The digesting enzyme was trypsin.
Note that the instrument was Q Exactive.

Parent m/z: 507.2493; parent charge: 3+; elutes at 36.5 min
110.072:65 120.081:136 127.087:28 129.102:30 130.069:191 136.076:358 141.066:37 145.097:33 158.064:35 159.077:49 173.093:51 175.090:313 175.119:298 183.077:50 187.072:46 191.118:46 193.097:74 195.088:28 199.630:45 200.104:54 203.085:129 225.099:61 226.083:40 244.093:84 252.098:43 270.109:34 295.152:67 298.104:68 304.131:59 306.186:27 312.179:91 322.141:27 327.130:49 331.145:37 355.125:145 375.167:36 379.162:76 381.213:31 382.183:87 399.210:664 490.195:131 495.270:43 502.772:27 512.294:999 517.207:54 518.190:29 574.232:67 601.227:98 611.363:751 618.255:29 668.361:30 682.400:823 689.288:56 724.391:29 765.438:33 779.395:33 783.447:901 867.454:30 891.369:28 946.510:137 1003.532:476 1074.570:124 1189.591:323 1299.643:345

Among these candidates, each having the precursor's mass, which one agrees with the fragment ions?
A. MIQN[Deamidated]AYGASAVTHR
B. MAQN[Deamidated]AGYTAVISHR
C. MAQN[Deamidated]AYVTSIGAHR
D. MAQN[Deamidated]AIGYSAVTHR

It is B, MAQN[Deamidated]AGYTAVISHR.

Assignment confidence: 98%
Fragment assignments:
175.119: y1
312.179: y2
399.210: y3
512.294: y4
611.363: y5
306.186: y5++
682.400: y6
783.447: y7
946.510: y8
1003.532: y9
1074.570: y10
1189.591: y11
203.085: b2
331.145: b3
517.207: b5
574.232: b6
295.152: y2-NH3
382.183: y3-NH3
495.270: y4-NH3
765.438: y7-H2O
1299.643: y12-H2O
891.369: b9-H2O
175.090: a2
145.097: int(TA-CO)
159.077: int(N[Deamidated]A-CO)
173.093: int(TA)
187.072: int(N[Deamidated]A)
200.104: int(AQ)
225.099: int(SH)
244.093: int(QN[Deamidated])
304.131: int(GYT-H2O)
322.141: int(GYT)
110.072: H immonium
136.076: Y immonium